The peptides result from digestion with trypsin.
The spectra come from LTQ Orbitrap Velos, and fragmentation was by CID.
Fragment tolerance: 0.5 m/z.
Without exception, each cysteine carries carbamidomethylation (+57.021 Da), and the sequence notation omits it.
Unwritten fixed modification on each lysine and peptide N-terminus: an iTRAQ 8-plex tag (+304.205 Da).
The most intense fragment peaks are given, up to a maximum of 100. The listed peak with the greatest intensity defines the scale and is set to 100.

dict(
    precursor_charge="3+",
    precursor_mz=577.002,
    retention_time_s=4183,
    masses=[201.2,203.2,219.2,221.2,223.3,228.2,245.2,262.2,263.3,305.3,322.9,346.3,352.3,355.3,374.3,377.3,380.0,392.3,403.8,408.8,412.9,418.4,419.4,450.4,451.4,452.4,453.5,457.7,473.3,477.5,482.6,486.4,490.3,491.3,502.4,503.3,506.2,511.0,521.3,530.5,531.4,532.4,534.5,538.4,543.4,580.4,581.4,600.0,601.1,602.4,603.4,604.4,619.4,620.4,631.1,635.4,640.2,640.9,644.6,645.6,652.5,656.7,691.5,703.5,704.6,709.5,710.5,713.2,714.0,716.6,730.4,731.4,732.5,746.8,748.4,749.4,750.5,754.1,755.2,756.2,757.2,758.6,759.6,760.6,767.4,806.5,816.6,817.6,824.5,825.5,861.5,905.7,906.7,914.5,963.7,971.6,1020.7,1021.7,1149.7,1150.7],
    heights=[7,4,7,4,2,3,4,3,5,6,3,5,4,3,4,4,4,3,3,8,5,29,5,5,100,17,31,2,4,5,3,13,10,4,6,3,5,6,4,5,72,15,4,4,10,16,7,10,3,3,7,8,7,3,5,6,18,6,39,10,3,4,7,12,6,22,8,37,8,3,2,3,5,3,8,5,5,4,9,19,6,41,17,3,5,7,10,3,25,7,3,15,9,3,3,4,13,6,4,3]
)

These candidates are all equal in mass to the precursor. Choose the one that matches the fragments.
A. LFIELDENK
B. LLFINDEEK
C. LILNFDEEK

Option C. Matched ions (b and y): 3 for A, 13 for B and 18 for C.

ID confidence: confident, 99%
Peak annotations: y1 at 451.4, y2 at 580.4, y3 at 709.5, y4 at 824.5, y4^2 at 412.9, y5 at 971.6, y5^2 at 486.4, y6^2 at 543.4, y7^2 at 600.0, b1 at 418.4, b2 at 531.4, b3 at 644.6, b4 at 758.6, b5 at 905.7, b5^2 at 453.5, b6 at 1020.7, b7 at 1149.7, b8^2 at 640.2, y3-H2O at 691.5, b1+i at 419.4, y1+i at 452.4, b2+i at 532.4, y2+i at 581.4, b3+i at 645.6, y3+i at 710.5, b4+i at 759.6, y4+i at 825.5, b5+i at 906.7, b6+i at 1021.7, b7+i at 1150.7